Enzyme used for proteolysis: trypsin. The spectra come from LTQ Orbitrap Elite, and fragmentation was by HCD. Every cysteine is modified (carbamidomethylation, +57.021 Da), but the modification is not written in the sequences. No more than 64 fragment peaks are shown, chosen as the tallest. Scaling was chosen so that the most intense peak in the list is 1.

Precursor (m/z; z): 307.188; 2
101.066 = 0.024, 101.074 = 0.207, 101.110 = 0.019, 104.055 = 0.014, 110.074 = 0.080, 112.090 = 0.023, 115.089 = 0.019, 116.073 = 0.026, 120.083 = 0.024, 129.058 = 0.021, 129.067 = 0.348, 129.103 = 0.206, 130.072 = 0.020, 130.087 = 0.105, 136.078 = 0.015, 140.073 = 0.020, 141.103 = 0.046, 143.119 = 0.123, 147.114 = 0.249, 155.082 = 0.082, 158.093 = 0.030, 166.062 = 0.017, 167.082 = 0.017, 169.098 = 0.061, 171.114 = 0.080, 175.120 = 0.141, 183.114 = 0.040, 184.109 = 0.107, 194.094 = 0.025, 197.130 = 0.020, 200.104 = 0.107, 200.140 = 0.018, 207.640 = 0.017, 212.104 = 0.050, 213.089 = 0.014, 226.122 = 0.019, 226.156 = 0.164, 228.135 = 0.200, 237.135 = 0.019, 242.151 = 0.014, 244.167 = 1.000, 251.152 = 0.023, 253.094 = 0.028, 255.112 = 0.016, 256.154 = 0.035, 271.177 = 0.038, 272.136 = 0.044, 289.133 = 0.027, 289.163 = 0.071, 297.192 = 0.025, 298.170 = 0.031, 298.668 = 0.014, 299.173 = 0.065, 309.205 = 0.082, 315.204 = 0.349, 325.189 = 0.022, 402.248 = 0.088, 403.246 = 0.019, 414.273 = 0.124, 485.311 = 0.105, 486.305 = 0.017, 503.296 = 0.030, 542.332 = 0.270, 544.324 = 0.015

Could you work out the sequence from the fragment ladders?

With m/z 307.188 and charge 2+, the precursor has a neutral mass of 612.361 Da.

Reading from the C-terminal end, the y series starts at water plus a proton (19.018):
y1 147.114: +128.096 = K
y2 244.167: +97.053 = P
y3 315.204: +71.037 = A
y4 414.273: +99.069 = V
y5 485.311: +71.038 = A
y6 542.332: +57.021 = G
What is left from the last y ion to MH+: 71.04 = A

b ions, from the N-terminus, starting at a proton (1.007):
b(n) 129.067: +128.060 = a gap consistent with Q, or A + G
b(n) 200.104: +71.037 = A
b(n) 299.173: +99.069 = V
Taking water and the last b ion from MH+ leaves 296.19 = a stretch of undetermined residues

For the matched peptide, AGAVAPK, the calculated mass is 612.360 Da.

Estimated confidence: near certain
Labelled peaks:
129.07	b2
129.10	y1-H2O
130.09	y1-NH3
141.10	internal AP-CO
143.12	internal AV-CO
147.11	y1
169.10	internal AP
171.11	internal AV
200.10	b3
207.64	y4^2
226.16	y2-H2O
228.14	internal GAV
242.15	internal AVA
244.17	y2
271.18	a4
297.19	y3-H2O
299.17	b4
315.20	y3
414.27	y4
485.31	y5
542.33	y6